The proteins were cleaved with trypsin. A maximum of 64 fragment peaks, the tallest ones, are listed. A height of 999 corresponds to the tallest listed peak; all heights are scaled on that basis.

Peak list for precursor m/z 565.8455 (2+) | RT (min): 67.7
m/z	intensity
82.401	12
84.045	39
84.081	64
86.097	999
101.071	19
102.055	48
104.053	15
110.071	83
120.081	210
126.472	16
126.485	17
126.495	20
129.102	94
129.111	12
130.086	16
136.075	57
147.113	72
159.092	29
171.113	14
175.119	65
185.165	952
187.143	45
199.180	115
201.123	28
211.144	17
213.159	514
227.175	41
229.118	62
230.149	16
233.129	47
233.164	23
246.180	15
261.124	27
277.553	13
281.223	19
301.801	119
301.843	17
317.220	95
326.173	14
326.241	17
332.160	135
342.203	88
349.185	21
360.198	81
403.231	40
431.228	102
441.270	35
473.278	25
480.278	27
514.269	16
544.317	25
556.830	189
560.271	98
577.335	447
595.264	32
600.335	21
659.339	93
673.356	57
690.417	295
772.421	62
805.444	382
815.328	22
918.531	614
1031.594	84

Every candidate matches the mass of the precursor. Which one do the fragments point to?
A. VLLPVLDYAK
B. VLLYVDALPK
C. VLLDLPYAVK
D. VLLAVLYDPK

Pick C, VLLDLPYAVK.

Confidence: 99%
Fragment annotation:
imm K-NH3: 84.081
imm L/I: 86.097
y1-H2O: 129.102
y1-NH3: 130.086
imm Y: 136.075
y1: 147.113
int. AV: 171.113
a2: 185.165
int. LL-CO: 199.180
int. LD-CO: 201.123
int. LP: 211.144
b2: 213.159
int. LL: 227.175
int. LD: 229.118
int. PY-CO: 233.129
y2: 246.180
int. PY: 261.124
y3: 317.220
int. DLP: 326.173
b3: 326.241
int. PYA: 332.160
int. LLD: 342.203
y7(2+): 403.231
int. PYAV: 431.228
b4: 441.270
y4: 480.278
prec-H2O(2+): 556.830
y5: 577.335
y6: 690.417
y7: 805.444
y8: 918.531